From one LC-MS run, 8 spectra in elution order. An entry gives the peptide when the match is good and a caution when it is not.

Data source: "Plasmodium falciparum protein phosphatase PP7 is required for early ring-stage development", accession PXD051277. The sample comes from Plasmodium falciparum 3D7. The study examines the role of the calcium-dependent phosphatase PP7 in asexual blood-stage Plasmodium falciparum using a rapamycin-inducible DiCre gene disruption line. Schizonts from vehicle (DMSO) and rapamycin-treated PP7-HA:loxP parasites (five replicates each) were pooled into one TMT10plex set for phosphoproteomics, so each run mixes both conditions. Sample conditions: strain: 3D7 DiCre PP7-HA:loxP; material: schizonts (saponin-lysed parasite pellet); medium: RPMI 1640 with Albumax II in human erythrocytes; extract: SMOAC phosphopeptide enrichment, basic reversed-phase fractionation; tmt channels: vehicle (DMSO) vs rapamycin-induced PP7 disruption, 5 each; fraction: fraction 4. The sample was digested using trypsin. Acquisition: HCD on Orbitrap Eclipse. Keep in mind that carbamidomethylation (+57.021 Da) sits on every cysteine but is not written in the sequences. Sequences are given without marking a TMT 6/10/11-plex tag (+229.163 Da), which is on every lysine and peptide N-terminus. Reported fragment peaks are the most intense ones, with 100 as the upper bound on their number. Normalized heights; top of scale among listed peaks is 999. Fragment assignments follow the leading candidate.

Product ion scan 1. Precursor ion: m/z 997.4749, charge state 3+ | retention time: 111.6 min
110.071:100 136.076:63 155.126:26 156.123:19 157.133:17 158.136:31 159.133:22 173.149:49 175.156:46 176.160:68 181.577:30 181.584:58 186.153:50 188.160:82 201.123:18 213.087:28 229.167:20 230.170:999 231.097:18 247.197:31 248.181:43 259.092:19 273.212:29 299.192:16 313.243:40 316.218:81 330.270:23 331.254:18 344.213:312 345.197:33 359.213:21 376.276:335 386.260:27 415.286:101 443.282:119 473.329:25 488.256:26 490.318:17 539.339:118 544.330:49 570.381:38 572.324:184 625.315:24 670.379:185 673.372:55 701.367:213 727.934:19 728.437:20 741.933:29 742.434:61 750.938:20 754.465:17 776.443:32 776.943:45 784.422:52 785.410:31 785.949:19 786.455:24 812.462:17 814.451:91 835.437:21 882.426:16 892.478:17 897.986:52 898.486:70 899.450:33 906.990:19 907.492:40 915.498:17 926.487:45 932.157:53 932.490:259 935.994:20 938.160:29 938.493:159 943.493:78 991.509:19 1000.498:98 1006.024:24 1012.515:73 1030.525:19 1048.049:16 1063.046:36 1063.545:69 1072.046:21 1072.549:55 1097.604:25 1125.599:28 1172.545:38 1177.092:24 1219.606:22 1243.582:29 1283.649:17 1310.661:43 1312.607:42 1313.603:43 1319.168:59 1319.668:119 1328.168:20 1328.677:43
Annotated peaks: cleaved tag at 230.170 | y1 at 376.276 | b1 at 344.213 | b4 at 701.367 | y3 at 670.379 | b3 at 572.324 | b2 at 443.282 | y2 at 539.339 | a2 at 415.286 | b5 at 814.451 | a1 at 316.218 | b6 at 943.493 | b7-H2O at 1012.515 | imm(Y) at 136.076 | b9-H2O++ 13C at 742.434 | a4 at 673.372 | y4 at 784.422 | a3 at 544.330 | b13-H3PO4++ 13C at 907.492 | b9-H2O++ at 741.933 | b8-H2O at 1125.599 | a5 at 786.455 | b9++ at 750.938 | b7 at 1030.525 | b13-H3PO4++ at 906.990 | a6 at 915.498
Sequence: NVEELESLKS(+79.97)AGDT(+79.97)NNMYK picked at isotope +1, uncertain, 60% / NVEELES(+79.97)LKSAGDT(+79.97)NNMYK picked at isotope +1, outside chance, 20%
Same sequence; the site is what is uncertain.

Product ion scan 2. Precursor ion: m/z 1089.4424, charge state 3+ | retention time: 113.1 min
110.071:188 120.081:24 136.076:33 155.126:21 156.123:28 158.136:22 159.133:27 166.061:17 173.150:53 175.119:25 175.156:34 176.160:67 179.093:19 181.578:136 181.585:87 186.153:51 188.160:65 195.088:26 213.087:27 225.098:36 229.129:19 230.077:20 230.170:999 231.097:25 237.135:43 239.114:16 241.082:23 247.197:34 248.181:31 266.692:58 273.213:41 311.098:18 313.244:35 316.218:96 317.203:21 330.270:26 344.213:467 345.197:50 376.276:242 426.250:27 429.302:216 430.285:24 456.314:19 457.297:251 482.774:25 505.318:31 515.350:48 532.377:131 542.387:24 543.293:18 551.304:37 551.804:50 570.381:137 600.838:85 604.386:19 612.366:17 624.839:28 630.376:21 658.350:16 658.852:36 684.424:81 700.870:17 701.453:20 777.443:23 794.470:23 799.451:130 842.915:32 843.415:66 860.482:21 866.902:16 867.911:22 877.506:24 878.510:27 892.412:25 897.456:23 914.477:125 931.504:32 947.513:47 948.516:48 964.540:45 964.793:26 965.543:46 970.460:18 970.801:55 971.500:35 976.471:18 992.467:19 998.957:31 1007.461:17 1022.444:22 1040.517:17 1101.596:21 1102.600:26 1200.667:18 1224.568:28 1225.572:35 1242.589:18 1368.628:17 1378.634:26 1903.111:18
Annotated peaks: cleaved tag at 230.170 | b1 at 344.213 | b2 at 457.297 | y1 at 376.276 | a2 at 429.302 | imm(H) at 110.071 | b3 at 570.381 | y2 at 532.377 | b5 at 799.451 | b6 at 914.477 | a1 at 316.218 | b4 at 684.424 | y2++ at 266.692 | y2-NH3 at 515.350 | int VH at 237.135 | b7 at 971.500 | imm(F) at 120.081 | a3 at 542.387 | y5-CH4SO at 877.506 | y4-NH3 at 777.443 | b6-NH3 at 897.456 | y4 at 794.470 | y3-NH3 at 630.376 | int ND at 230.077 | b10-H3PO4 at 1242.589 | b8-H3PO4 at 1040.517
Sequence: NILNDDGS(+79.97)SDGNDT(+79.97)DVHS(+79.97)M(+15.99)FDRK, outside chance, 35% / NILNDDGS(+79.97)S(+79.97)DGNDT(+79.97)DVHSM(+15.99)FDRK, outside chance, 25% / NILNDDGSS(+79.97)DGNDT(+79.97)DVHS(+79.97)M(+15.99)FDRK, outside chance, 20% / NILNDDGS(+79.97)S(+79.97)DGNDTDVHS(+79.97)M(+15.99)FDRK, outside chance, 10%
Same sequence; the site is what is uncertain.

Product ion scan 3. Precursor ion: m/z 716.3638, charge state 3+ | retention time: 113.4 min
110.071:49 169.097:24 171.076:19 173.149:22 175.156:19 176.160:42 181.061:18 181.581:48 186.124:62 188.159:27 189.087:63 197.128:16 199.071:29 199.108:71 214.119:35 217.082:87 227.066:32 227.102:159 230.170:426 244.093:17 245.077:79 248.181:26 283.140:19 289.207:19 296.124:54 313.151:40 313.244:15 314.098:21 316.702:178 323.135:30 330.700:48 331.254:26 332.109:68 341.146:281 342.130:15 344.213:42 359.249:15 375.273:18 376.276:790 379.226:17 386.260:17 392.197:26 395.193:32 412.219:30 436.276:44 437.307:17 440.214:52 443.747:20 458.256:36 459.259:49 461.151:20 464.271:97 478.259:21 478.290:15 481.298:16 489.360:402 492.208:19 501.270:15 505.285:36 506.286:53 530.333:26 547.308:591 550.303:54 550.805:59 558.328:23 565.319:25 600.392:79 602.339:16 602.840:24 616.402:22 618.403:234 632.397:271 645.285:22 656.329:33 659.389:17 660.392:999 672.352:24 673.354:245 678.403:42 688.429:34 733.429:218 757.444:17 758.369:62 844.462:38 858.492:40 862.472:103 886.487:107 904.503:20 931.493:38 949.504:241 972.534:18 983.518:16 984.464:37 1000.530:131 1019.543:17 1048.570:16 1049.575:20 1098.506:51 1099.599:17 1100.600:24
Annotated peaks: b4-H3PO4 at 660.392 | y1 at 376.276 | b3-H3PO4 at 547.308 | cleaved tag at 230.170 | y2 at 489.360 | int PEN at 341.146 | y6 at 949.504 | y3 at 618.403 | y4 at 733.429 | int PE at 227.102 | b7-H3PO4 at 1000.530 | b6-H3PO4 at 886.487 | y5 at 862.472 | b2 at 464.271 | int SE at 217.082 | y3-H2O at 600.392 | int ED at 245.077 | int PE-CO at 199.108 | int SED at 332.109 | int SE-CO at 189.087 | b4 at 758.369 | int NV-CO at 186.124 | int PENV at 440.214 | b7 at 1098.506 | a2 at 436.276 | y6-H2O at 931.493 | y5-H2O at 844.462 | b6 at 984.464 | int NV at 214.119 | int ED-H2O at 227.066 | int PEN-H2O at 323.135 | int SE-H2O at 199.071 | b8-H3PO4 13C at 1100.600 | b3 at 645.285 | int SED-H2O at 314.098 | int SEDE at 461.151 | y7 13C at 1049.575 | a1 at 289.207 | b5-H3PO4 at 757.444 | b8-H3PO4 at 1099.599 | int EN at 244.093 | y7 at 1048.570 | y11+++ at 501.270 | y1-NH3 at 359.249
Sequence: SFT(+79.97)LPENVSEDEIK picked at isotope +1, secure, 98%
Calculated monoisotopic mass: 2145.0648 Da

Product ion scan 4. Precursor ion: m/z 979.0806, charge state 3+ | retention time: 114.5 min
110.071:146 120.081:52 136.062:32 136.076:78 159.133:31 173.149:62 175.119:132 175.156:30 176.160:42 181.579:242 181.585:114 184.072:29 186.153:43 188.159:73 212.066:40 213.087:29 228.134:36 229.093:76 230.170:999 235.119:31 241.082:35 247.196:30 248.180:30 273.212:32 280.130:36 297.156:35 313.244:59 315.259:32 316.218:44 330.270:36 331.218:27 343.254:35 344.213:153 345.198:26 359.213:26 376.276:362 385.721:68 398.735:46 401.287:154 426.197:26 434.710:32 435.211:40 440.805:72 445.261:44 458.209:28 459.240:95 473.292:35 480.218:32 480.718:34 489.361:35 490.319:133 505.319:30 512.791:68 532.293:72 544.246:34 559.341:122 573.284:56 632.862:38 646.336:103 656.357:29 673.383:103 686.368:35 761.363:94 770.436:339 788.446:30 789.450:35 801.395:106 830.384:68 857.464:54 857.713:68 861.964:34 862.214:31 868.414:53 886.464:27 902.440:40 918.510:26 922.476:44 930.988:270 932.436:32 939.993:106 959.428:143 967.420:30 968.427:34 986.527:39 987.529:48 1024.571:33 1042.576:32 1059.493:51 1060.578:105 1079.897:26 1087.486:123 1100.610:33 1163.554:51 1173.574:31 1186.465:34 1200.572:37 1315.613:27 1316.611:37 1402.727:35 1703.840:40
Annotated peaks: cleaved tag at 230.170 | y1 at 376.276 | y5-H3PO4 at 770.436 | b1 at 344.213 | b7-H3PO4 at 959.428 | y2 at 490.319 | b8-H3PO4 at 1087.486 | y3-H3PO4 at 559.341 | y4-H3PO4 at 673.383 | b4 at 646.336 | b5 at 761.363 | b3 at 532.293 | y5-H3PO4++ at 385.721 | b6-H3PO4 at 830.384 | y5 at 868.414 | imm(F) at 120.081 | b2 at 445.261 | a1 at 316.218 | b9-H3PO4 at 1200.572 | y2-NH3 at 473.292 | y5++ at 434.710 | y5-NH3++ at 426.197
Sequence: NTSNDS(+79.97)EQINNNLS(+79.97)FPNS(+79.97)NK, secure, 98%
Calculated monoisotopic mass: 2934.2241 Da

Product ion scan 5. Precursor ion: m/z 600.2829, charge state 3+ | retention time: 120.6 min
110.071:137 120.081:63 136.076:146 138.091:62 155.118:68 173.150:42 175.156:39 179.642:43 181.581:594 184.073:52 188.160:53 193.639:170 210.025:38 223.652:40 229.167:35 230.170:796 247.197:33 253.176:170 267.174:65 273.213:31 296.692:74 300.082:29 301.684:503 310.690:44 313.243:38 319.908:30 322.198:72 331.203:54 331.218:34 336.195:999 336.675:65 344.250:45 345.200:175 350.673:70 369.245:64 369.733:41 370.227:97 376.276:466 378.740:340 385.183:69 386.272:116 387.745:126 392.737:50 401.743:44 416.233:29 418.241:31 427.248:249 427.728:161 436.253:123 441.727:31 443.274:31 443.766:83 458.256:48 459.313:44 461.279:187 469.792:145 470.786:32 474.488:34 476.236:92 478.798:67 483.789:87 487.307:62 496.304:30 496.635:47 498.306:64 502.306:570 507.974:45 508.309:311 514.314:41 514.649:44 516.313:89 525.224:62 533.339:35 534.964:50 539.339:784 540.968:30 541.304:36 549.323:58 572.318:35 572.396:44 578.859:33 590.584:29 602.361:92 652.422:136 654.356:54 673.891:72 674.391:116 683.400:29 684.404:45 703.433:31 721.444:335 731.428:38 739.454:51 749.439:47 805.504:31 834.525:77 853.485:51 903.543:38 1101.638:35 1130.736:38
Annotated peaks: none made
Sequence: unassigned

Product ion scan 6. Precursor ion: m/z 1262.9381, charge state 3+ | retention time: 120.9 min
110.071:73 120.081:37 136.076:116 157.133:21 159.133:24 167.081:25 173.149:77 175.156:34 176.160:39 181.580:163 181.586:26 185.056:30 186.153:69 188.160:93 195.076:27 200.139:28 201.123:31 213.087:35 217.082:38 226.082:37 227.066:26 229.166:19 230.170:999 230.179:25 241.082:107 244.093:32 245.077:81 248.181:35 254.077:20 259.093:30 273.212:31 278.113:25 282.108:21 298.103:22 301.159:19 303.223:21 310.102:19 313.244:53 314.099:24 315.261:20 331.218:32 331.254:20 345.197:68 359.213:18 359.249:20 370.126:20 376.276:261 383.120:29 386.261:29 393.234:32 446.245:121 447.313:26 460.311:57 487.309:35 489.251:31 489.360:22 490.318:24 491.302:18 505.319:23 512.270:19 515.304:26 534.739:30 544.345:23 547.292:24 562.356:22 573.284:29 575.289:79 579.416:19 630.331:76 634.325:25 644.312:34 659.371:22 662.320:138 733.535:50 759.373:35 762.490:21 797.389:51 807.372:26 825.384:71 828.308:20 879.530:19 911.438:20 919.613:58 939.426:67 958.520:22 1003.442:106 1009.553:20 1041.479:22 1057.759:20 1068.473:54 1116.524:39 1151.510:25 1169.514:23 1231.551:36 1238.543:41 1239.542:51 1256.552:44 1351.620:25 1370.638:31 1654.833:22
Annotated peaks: cleaved tag at 230.170 | y1 at 376.276 | b4 at 662.320 | b2 at 446.245 | imm(Y) at 136.076 | b3 at 575.289 | b5 at 825.384 | b6 at 939.426 | y3 at 919.613 | y3++ at 460.311 | b7 at 1068.473 | a5 at 797.389 | b9-H2O 13C at 1239.542 | y2 at 733.535 | b9 at 1256.552 | b9-H2O at 1238.543 | b4-H2O at 644.312 | b1 at 331.218 | b5-H2O at 807.372 | b8-H2O at 1151.510 | a4 at 634.325 | b10-H2O at 1351.620 | a3 at 547.292 | b8 at 1169.514 | y12-H2O++ at 958.520 | int DWK at 659.371 | a1 at 303.223 | y1-NH3 at 359.249 | a6 at 911.438
Sequence: TDESYNETSLLS(+79.97)SDEEGEVNLEDWKK picked at isotope +2, uncertain, 45% / TDESYNETSLLSS(+79.97)DEEGEVNLEDWKK picked at isotope +2, outside chance, 35% / TDESYNETS(+79.97)LLSSDEEGEVNLEDWKK picked at isotope +2, outside chance, 10%
Same sequence; the site is what is uncertain.

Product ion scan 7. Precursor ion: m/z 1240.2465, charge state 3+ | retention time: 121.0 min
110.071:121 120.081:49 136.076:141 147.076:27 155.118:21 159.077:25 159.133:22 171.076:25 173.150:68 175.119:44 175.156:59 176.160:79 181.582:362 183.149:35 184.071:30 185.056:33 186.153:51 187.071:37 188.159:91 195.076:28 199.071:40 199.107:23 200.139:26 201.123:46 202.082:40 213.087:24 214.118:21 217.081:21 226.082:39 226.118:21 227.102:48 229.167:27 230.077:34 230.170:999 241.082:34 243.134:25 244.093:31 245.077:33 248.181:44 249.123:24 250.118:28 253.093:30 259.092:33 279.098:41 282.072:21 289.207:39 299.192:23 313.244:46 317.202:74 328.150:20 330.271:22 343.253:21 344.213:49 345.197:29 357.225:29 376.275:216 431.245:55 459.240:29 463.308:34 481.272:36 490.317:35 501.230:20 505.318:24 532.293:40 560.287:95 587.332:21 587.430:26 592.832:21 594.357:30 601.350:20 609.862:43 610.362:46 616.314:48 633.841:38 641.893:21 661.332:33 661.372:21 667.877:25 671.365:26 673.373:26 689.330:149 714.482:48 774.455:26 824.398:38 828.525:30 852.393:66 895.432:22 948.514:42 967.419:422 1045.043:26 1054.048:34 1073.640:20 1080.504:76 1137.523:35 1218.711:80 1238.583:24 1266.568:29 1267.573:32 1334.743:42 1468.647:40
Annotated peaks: cleaved tag at 230.170 | b6 at 967.419 | b4 at 689.330 | imm(Y) at 136.076 | b3 at 560.287 | y8-H3PO4 at 1218.711 | b7 at 1080.504 | b1 at 317.202 | b5 at 852.393 | b2 at 431.245 | imm(F) at 120.081 | y4-H3PO4 at 714.482 | y8-H3PO4++ 13C at 610.362 | y1 at 175.119 | y8-H3PO4++ at 609.862 | a3 at 532.293 | a1 at 289.207 | a5 at 824.398 | b8 at 1137.523 | a4 at 661.332 | b9 13C at 1267.573 | y5-H3PO4 at 828.525 | b9 at 1266.568 | y3-H3PO4 at 357.225
Sequence: SNEEYDIGESNIEATFEENNYLNKLS(+79.97)R picked at isotope +2, probable, 90%
Calculated monoisotopic mass: 3715.7296 Da

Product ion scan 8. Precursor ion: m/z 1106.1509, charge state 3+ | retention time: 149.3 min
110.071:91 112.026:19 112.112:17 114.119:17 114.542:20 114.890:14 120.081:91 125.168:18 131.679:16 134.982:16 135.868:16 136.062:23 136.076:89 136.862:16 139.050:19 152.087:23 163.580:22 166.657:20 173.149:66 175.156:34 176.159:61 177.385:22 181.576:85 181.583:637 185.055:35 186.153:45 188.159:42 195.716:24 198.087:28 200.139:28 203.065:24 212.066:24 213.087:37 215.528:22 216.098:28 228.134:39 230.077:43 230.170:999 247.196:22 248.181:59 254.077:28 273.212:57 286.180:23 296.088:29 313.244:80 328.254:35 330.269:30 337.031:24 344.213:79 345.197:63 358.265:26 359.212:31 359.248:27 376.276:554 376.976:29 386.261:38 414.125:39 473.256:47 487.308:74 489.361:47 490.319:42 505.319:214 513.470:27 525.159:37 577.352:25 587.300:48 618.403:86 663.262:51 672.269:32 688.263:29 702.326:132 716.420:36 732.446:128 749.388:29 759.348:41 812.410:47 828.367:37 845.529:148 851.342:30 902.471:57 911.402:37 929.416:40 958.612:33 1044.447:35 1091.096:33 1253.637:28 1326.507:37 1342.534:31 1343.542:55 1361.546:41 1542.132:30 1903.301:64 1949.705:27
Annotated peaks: cleaved tag at 230.170 | y1 at 376.276 | y2 at 505.319 | y5 at 845.529 | b4 at 702.326 | y4 at 732.446 | imm(F) at 120.081 | y3 at 618.403 | b1 at 344.213 | y2-H2O at 487.308 | b3 at 587.300 | b2 at 473.256 | b5 at 759.348 | b7-H3PO4 at 929.416 | b6-H3PO4 at 828.367 | b8-H3PO4 at 1044.447 | y6 at 958.612 | y1-NH3 at 359.248 | y1-H2O at 358.265
Sequence: NENDGS(+79.97)TDS(+79.97)NDLFDDNNTIINIEK picked at isotope +1, uncertain, 40% / NENDGST(+79.97)DS(+79.97)NDLFDDNNTIINIEK picked at isotope +1, outside chance, 20% / NENDGS(+79.97)TDSNDLFDDNNT(+79.97)IINIEK picked at isotope +1, outside chance, 20% / NENDGST(+79.97)DSNDLFDDNNT(+79.97)IINIEK picked at isotope +1, outside chance, 10%
Same sequence; the site is what is uncertain.